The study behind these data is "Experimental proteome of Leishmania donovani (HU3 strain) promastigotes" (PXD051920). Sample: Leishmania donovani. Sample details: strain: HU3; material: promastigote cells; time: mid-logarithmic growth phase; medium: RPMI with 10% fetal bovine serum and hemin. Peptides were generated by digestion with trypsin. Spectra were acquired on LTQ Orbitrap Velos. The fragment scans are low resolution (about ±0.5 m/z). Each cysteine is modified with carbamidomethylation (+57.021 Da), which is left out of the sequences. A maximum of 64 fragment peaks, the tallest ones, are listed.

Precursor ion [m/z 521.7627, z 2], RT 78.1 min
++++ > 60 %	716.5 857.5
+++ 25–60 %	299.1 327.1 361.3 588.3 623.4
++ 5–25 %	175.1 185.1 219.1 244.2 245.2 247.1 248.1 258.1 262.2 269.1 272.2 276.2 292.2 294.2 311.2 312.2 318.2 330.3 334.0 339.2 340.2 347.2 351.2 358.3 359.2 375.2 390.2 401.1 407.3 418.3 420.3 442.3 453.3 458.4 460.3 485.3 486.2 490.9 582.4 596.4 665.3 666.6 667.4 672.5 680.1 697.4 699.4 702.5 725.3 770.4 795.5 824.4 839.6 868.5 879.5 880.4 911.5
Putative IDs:
#1 YYQQVWR (99%)
Theoretical neutral mass: 1041.5032 Da; Observed mass: 1041.511 Da
Peak assignments: y5 = 716.5, y4 = 588.3, a2 = 299.1, y2 = 361.3, b2 = 327.1, y5-17 = 699.4, y3 = 460.3, y1 = 175.1, y6 = 879.5, b5-17 = 665.3, b6 = 868.5, y3-18 = 442.3